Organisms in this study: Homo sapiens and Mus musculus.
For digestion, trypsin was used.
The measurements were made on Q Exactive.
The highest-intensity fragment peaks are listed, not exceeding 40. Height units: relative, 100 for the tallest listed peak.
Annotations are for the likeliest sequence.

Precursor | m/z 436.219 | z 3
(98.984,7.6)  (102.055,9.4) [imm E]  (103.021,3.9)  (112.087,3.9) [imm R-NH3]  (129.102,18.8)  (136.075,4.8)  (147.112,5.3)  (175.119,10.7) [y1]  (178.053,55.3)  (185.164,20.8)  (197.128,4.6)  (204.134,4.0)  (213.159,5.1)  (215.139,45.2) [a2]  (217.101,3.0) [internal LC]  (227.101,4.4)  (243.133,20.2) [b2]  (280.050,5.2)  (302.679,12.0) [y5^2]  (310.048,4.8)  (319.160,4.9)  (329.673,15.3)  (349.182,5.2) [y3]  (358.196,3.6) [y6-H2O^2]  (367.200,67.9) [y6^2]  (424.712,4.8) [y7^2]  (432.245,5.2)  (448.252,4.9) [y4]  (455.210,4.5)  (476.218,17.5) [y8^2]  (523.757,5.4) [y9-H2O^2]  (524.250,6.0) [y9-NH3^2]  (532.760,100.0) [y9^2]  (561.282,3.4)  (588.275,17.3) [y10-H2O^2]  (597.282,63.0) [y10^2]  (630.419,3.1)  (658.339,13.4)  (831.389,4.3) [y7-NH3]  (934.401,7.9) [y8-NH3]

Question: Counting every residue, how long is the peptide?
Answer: 11 amino acid residues.

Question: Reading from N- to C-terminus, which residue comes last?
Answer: R = arginine.

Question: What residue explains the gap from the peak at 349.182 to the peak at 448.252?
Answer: The residue matching the gap of 99.070 is valine (V), residue mass 99.068.

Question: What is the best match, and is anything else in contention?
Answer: LELCDERVSSR
How sure: confident

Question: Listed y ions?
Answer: y1, y3, y4, y5, y6, y7, y8, y9 and y10.

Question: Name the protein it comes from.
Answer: Cytochrome b-c1 complex subunit 6, mitochondrial (UQCRH, P07919, Homo sapiens), residues 50 to 60.